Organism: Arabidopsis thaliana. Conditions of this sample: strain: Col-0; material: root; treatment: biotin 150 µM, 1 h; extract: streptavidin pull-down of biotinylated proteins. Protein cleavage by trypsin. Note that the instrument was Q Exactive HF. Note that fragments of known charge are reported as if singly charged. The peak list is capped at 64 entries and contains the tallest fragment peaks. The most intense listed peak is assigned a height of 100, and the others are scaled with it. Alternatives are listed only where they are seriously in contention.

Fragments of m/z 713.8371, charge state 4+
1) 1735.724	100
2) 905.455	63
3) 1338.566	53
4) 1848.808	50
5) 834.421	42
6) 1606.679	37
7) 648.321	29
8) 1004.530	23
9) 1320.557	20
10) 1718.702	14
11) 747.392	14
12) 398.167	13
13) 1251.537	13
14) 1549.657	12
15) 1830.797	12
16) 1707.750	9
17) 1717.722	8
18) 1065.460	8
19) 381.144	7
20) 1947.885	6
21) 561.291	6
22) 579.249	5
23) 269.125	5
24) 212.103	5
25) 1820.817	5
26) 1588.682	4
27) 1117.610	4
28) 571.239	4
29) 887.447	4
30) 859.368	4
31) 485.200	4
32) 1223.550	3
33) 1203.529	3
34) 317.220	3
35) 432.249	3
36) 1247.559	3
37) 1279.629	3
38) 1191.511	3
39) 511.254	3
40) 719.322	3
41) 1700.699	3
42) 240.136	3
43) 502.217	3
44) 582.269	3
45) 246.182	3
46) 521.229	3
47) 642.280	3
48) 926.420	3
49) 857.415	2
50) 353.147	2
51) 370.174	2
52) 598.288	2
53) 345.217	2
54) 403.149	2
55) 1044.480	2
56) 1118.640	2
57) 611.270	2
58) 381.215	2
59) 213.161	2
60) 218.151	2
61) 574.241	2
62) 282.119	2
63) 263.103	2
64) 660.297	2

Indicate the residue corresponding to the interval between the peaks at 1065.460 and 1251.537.
That is a gap of 186.077, so it matches tryptophan (W) (residue mass 186.079).

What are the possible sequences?
GHSSNVHSVC[Carbamidomethyl]WSPNGELVASVSEDAVK [very high]

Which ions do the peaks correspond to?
{"y2": 246.182, "y3": 317.220, "y4": 432.249, "y5": 561.291, "y6": 648.321, "y7": 747.392, "y8": 834.421, "y9": 905.455, "y10": 1004.530, "y11": 1117.610, "b3": 282.119, "b6": 582.269, "b7": 719.322, "b10": 1065.460, "b11": 1251.537, "b12": 1338.566, "b14": 1549.657, "b15": 1606.679, "b16": 1735.724, "b16+++": 579.249, "b17": 1848.808, "b18": 1947.885, "y9-H2O": 887.447, "b12-H2O": 1320.557, "b15-H2O": 1588.682, "b16-H2O": 1717.722, "b16-NH3": 1718.702, "b16-H2O++": 859.368, "b17-H2O": 1830.797, "b20-H2O++": 1044.480, "a17": 1820.817, "int(PN)": 212.103, "int(LV)": 213.161, "int(PNG)": 269.125, "int(PNGE)": 398.167, "int(SEDA)": 403.149, "int(PNGEL)": 511.254}

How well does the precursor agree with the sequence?
The computed m/z is 713.8372; the error is therefore -0.1 ppm.

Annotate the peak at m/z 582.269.
The peak at m/z 582.269 belongs to b6, i.e. the first 6 residues (GHSSNV), charge 1+.

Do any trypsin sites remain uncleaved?
Zero.